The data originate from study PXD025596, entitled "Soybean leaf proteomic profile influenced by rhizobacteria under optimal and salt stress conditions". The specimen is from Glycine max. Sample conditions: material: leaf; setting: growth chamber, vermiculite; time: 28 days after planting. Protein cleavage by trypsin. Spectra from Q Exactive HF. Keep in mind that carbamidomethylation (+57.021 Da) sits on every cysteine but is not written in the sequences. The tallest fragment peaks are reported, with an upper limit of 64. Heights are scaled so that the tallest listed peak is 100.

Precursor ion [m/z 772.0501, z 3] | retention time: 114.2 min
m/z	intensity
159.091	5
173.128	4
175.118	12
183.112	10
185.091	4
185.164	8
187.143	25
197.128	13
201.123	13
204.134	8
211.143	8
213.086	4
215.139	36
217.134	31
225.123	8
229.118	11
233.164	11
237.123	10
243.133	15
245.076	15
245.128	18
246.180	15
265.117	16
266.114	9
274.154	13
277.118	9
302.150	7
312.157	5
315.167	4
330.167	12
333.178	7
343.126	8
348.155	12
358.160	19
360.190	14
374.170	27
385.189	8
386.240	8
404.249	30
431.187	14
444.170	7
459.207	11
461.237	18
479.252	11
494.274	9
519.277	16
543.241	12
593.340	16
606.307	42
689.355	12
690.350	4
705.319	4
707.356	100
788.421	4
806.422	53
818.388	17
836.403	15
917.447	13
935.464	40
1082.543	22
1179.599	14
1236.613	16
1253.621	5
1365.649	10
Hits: {"LTYTLDEIEGPFEVTSDGTVK": "99%"}
Modifications: none; Chemical formula: C103H160N22O38; Calculated monoisotopic mass: 2313.1264 Da; Explained intensity: 80%; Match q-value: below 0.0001; Taxon: Glycine max; Measured neutral mass: 2313.128 Da; Order taken from the database: L1-T2, Y3-T4, L5-D6, V14-T15, G18-T19, V20-K21
Assigned peaks: 173.128 VT-CO internal | 183.112 VT-H2O internal | 187.143 a2 | 197.128 b2-H2O | 201.123 VT internal | 215.139 b2 | 217.134 PF-CO internal | 225.123 EI-H2O internal | 229.118 LD internal | 237.123 TY-CO internal | 243.133 EI internal | 245.076 DE internal | 245.128 PF internal | 246.180 y2 | 265.117 TY internal | 277.118 FE internal | 302.150 GPF internal | 312.157 TLD-H2O internal | 330.167 TLD internal | 358.160 LDE internal | 360.190 b3-H2O | 374.170 PFE internal | 386.240 y4-H2O | 404.249 y4 | 459.207 TLDE internal | 461.237 b4-H2O | 479.252 b4 | 519.277 y5 | 606.307 y6 | 689.355 b6-H2O | 707.356 b6 | 788.421 y8-H2O | 806.422 y8 | 818.388 b7-H2O | 836.403 b7 | 917.447 y9-H2O | 935.464 y9 | 1082.543 y10 | 1179.599 y11 | 1236.613 y12 | 1365.649 y13